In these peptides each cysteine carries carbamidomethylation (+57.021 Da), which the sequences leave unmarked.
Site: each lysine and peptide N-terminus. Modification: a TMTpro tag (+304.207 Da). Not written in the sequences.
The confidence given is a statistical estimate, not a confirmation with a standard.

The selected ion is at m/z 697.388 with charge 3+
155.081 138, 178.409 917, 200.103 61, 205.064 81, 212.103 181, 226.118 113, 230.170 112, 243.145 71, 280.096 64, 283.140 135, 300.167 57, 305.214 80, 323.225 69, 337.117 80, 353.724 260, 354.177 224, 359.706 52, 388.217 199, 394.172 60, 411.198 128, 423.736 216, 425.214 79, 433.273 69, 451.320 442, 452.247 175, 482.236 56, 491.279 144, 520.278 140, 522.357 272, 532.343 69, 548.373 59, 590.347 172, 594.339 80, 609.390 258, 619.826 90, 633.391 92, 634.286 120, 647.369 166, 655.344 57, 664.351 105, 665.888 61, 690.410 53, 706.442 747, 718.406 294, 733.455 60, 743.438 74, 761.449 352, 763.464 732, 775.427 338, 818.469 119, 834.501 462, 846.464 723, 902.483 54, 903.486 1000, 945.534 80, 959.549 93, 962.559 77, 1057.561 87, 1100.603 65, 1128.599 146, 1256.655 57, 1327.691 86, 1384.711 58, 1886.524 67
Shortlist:
- GEVGAGAGPGAQAGPSAK | 99%
PTMs: only the fixed ones; Chemical formula: C77[13C]14H150N22[15N]4O29; Monoisotopic mass: 2089.1413 Da; Bonds covered: 15 of 17
Explained peaks: 451.32 y1, 522.36 y2, 609.39 y3, 706.44 y4, 353.72 y4^2+, 763.46 y5, 834.50 y6, 962.56 y7, 594.34 y10^2+, 491.28 b2, 590.35 b3, 647.37 b4, 718.41 b5, 775.43 b6, 846.46 b7, 903.49 b8, 1057.56 b10, 1128.60 b11, 1256.66 b12, 1327.69 b13, 1384.71 b14, 945.53 y7-17, 690.41 a5, 818.47 a7, 1100.60 a11, 155.08 int. GP, 200.10 int. AQ, 212.10 int. GPG, 226.12 int. AGP, 283.14 int. GAGP, 354.18 int. PGAQ, 425.21 int. PGAQA, 482.24 int. PGAQAG, 305.21 whole tag

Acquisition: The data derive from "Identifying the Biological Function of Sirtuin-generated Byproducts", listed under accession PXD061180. The material is from Homo sapiens. Sample details: strain: HCT116; material: cell lysate; extract: soluble fraction after 48-58 °C heat gradient; multiplexed treatments: water control, O-acetyl-ADP-ribose, ADP-ribose, nicotinamide, NAD, AMP (1 mM each). The protease here was trypsin. Mass spectrometer: Orbitrap Fusion Lumos. Fragmentation method: HCD.